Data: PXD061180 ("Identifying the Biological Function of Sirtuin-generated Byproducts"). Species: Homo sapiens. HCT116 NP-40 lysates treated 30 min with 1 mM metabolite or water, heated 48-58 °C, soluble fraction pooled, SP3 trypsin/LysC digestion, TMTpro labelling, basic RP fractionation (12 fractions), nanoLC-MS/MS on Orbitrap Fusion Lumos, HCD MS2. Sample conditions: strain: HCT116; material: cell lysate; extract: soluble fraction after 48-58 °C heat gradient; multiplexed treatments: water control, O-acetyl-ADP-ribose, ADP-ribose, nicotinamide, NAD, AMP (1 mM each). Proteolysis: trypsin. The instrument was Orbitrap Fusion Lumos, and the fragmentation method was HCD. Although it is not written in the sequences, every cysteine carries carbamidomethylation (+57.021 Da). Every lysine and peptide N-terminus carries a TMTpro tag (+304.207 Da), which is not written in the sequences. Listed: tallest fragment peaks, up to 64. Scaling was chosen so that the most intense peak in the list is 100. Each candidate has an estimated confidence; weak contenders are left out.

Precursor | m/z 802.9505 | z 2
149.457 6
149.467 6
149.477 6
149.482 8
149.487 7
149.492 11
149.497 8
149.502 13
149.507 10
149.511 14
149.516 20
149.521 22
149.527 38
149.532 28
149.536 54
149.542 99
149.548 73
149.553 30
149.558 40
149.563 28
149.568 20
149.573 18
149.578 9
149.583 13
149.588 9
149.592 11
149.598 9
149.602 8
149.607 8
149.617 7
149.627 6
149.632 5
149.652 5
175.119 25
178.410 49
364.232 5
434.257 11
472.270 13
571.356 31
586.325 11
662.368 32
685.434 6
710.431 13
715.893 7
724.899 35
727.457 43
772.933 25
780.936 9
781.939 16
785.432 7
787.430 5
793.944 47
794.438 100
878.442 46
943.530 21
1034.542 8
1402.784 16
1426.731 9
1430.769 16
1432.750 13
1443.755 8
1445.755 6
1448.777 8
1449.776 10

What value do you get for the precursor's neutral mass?
The value is 1603.886 Da, the product of (m/z − 1.00728) and 2.

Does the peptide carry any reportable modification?
No, none.

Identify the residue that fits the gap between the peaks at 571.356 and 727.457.
Measured gap 156.101 versus residue mass 156.101: a match to arginine (R).

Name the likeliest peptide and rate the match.
ELDTDRPSLVR (0.99)

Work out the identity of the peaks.
175.119 is y1; 364.232 is y6++; 434.257 is b1; 472.270 is y8++; 571.356 is y5; 586.325 is y10++; 662.368 is b3; 710.431 is y6-NH3; 715.893 is b10++; 727.457 is y6; 793.944 is precursor-H2O++; 794.438 is precursor-NH3++; 878.442 is b5; 943.530 is y8; 1034.542 is b6; 1402.784 is a10; 1430.769 is b10

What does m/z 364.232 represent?
m/z 364.232 is assigned as y6++, that is, the last 6 residues (RPSLVR), charge 2+.

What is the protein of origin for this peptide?
Eukaryotic translation initiation factor 4E transporter (EIF4ENIF1, Q9NRA8), residues 86 to 96.